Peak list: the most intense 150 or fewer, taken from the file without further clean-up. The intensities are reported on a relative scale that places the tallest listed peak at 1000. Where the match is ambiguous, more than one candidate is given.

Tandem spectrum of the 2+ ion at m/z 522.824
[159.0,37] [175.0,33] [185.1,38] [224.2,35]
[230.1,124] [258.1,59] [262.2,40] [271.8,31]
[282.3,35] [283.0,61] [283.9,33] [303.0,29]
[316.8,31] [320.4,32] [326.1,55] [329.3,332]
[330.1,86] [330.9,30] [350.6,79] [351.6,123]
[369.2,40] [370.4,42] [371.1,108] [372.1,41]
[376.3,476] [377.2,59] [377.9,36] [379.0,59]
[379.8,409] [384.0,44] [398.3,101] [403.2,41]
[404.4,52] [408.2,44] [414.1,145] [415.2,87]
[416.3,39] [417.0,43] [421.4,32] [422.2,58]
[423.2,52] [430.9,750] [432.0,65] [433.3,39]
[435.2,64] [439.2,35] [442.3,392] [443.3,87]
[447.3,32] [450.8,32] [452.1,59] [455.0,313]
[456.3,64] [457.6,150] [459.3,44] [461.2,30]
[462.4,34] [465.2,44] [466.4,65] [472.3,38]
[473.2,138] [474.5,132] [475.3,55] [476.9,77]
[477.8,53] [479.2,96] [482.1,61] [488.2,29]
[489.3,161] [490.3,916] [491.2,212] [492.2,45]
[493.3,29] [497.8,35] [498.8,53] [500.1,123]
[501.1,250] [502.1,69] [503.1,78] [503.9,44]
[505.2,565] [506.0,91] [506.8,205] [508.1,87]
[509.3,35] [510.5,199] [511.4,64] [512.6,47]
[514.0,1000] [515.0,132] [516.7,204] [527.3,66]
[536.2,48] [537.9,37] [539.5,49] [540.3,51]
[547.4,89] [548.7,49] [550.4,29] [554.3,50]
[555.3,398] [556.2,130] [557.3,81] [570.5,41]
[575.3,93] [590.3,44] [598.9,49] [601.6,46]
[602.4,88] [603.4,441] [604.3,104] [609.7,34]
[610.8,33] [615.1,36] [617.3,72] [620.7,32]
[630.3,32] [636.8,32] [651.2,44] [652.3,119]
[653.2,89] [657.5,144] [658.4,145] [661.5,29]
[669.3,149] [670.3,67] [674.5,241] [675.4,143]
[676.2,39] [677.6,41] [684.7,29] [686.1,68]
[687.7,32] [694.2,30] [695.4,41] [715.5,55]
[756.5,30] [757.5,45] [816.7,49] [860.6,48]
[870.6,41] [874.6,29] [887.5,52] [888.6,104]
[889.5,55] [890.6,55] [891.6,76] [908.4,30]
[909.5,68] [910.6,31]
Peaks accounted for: 159.0 (imm W), 185.1 (b2), 371.1 (b3), 376.3 (y1), 377.2 (y1 M+1), 430.9 (y5 2+), 442.3 (b4), 443.3 (b4 M+1), 473.2 (y2-NH3), 490.3 (y2), 491.2 (y2 M+1), 514.0 (p-H2O 2+), 555.3 (b5), 556.2 (b5 M+1), 603.4 (y3), 604.3 (y3 M+1), 652.3 (b6-NH3), 669.3 (b6), 670.3 (b6 M+1), 674.5 (y4)
ID: IAWALNK[TMT6plex] (99%)
Modifications: a TMT 6/10/11-plex tag on K7
Matched intensity: 38%
Bond coverage: 5 of 6
Order not shown by the fragments: I1-A2

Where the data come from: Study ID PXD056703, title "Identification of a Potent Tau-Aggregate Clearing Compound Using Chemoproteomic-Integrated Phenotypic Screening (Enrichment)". Sample species: Homo sapiens. Sample details: strain: SH-SY5Y; material: cell lysate; extract: streptavidin enrichment of probe-labelled proteins. Digestion of the proteins employed trypsin. Spectra were acquired by CID fragmentation; the instrument was Orbitrap Fusion Lumos. The fragment scans are low resolution (about ±0.5 m/z).